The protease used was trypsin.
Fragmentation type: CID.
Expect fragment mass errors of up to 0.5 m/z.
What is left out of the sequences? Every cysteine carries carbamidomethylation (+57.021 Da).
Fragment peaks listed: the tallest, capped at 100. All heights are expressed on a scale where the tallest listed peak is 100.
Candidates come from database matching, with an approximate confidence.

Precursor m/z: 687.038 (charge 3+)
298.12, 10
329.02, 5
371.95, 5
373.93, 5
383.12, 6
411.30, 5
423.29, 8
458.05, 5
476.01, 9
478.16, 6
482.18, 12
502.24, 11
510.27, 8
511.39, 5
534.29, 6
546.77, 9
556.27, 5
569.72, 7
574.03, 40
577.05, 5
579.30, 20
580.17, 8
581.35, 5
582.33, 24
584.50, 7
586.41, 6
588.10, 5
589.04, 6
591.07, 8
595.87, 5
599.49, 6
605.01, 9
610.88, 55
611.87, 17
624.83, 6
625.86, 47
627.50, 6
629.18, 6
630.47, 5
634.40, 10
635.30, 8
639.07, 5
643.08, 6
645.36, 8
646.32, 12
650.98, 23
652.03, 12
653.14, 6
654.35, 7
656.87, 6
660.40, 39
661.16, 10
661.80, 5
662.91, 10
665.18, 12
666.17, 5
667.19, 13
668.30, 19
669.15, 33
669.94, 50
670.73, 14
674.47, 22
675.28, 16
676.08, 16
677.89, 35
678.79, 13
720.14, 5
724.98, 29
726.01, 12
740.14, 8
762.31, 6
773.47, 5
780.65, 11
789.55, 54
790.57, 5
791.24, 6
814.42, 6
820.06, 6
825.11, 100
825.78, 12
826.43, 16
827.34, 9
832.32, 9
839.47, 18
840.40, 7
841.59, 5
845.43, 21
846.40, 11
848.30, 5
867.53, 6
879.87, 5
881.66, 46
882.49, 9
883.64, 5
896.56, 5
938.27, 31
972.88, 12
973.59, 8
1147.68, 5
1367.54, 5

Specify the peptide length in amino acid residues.
19 amino acid residues.

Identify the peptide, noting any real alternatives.
LALIAEEVGCPDVIPAVHR (99%)

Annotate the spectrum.
298.12: b3, 482.18: y4 or b5, 502.24: y9 2+, 579.30: y5, 580.17: y5 isotope, 582.33: y10 2+, 610.88: y11 2+, 625.86: y17 3+ or b12-H2O 2+, 660.40: y12 2+, 674.47: y6-H2O, 724.98: y13 2+, 773.47: y7-H2O, 780.65: b15-H2O 2+ or y14-H2O 2+, 789.55: y14 2+ or b15 2+, 825.11: y15 2+ or b16 2+, 839.47: b8, 840.40: b8 isotope, 881.66: y16 2+, 896.56: b9, 938.27: y17 2+, 973.59: y18 2+, 1367.54: b13

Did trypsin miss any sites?
It has none.

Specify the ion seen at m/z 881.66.
The ion y16 2+ gives the peak at m/z 881.66; it corresponds to the last 16 residues (IAEEVGCPDVIPAVHR), charge 2+.

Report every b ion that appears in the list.
b3, b8, b9 and b13.